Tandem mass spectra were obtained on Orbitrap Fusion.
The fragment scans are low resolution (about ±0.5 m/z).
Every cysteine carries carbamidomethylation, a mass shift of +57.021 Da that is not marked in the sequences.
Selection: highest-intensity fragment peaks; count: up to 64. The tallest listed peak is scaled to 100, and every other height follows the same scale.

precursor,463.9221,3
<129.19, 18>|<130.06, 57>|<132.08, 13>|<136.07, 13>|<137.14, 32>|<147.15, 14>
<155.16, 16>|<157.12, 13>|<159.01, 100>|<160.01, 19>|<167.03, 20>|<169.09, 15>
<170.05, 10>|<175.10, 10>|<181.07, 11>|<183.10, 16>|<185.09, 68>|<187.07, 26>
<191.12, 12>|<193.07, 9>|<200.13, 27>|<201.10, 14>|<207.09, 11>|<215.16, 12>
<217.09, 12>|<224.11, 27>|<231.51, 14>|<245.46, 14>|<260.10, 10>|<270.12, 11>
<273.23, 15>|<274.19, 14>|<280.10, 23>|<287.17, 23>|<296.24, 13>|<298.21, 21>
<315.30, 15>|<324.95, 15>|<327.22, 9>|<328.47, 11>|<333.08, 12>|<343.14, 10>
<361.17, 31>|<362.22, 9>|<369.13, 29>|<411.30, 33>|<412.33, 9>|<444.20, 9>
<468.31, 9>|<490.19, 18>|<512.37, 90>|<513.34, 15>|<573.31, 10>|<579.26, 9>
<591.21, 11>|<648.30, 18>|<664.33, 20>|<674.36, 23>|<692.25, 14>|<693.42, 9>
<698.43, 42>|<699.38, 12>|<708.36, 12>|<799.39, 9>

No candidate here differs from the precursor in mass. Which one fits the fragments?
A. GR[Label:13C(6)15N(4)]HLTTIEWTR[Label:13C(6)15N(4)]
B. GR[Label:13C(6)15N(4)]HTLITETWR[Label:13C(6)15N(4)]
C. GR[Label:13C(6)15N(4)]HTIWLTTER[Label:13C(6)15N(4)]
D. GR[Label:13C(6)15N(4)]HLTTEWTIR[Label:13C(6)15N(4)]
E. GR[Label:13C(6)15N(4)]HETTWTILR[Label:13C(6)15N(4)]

Option E: GR[Label:13C(6)15N(4)]HETTWTILR[Label:13C(6)15N(4)]. Matches (b and y ions) = 4 for A, 5 for B, 7 for C, 6 for D and 14 for E.

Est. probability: 0.99
Ions assigned: 159.01 immonium W; 181.07 b3++; 185.09 y1; 207.09 b2-NH3; 224.11 b2; 296.24 b5++; 298.21 y2; 343.14 b3-H2O; 361.17 b3; 362.22 b3 isotope; 411.30 y3; 412.33 y3 isotope; 490.19 b4 or b8++; 512.37 y4; 513.34 y4 isotope; 573.31 b5-H2O; 591.21 b5; 674.36 b6-H2O; 692.25 b6; 698.43 y5; 699.38 y5 isotope; 799.39 y6